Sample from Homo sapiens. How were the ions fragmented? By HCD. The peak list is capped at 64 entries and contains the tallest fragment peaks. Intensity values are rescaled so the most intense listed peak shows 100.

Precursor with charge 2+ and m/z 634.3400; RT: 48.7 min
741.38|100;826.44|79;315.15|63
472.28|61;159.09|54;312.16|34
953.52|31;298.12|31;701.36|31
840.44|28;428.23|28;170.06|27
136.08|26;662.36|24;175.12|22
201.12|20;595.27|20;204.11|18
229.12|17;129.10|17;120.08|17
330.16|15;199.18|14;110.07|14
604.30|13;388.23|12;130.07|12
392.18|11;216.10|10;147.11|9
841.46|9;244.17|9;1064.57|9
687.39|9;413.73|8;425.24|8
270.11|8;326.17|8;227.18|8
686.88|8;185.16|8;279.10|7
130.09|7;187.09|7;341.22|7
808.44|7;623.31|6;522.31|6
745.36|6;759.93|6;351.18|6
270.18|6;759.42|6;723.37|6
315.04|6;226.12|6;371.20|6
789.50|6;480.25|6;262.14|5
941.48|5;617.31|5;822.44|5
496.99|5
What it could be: {"WQIVPGDPLDK": 0.99}
Modifications: none; Monoisotopic mass: 1266.6608 Da; Bond coverage: 6 of 10; From protein: 116 kDa U5 small nuclear ribonucleoprotein component (EFTUD2, Q15029); Location: 904-914; Taxon: Homo sapiens; Precursor neutral mass: 1266.665 Da; Stretches of unproven order: W1-Q2, P5-D7, P8-L9
Explained peaks: [(741.38, "y7"), (315.15, "b2"), (472.28, "y4"), (159.09, "immonium W"), (953.52, "y9"), (298.12, "b2-NH3"), (840.44, "y8"), (428.23, "b3"), (201.12, "internal LD-CO"), (595.27, "internal PGDPLD"), (229.12, "internal LD"), (129.10, "y1-H2O"), (147.11, "y1"), (1064.57, "y10-NH3"), (326.17, "internal DPL"), (130.09, "y1-NH3"), (341.22, "internal QIV"), (723.37, "y7-H2O"), (371.20, "y7(2+)"), (262.14, "y2"), (822.44, "y8-H2O")]